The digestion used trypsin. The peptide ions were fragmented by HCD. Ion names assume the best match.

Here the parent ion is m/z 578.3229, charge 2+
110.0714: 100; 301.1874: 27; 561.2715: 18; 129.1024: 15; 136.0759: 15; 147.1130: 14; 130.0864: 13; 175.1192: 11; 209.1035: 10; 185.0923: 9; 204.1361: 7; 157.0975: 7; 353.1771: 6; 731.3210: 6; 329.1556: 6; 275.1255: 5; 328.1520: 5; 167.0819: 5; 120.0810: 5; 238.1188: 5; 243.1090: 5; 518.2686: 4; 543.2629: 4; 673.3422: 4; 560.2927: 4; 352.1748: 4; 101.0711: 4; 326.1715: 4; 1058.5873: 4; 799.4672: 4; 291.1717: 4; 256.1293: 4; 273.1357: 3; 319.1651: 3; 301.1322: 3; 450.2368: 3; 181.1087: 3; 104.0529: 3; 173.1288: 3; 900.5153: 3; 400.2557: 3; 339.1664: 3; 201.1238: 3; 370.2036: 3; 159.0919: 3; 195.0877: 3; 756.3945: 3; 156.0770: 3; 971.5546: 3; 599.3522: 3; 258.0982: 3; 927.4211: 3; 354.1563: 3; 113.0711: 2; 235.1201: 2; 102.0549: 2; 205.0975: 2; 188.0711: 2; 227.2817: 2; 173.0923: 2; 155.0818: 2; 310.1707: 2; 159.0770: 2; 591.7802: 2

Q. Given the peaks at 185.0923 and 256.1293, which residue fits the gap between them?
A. A difference of 71.0370 is observed; it matches alanine (A), residue mass 71.0371.

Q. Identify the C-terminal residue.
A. That is lysine (K).

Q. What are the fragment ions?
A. 301.1874 [y3]; 129.1024 [y1-H2O]; 147.1130 [y1]; 130.0864 [y1-NH3]; 185.0923 [b2]; 204.1361 [y2]; 157.0975 [a2]; 167.0819 [b2-H2O]; 238.1188 [b3-H2O]; 101.0711 [immonium Q]; 1058.5873 [y11]; 799.4672 [y8]; 256.1293 [b3]; 900.5153 [y9]; 400.2557 [y4]; 339.1664 [b4-H2O]; 756.3945 [b8]; 971.5546 [y10]; 599.3522 [y6]

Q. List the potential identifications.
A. PSATSLAQVPGK
Certainty: 99%

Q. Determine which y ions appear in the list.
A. y1, y2, y3, y4, y6, y8, y9, y10 and y11.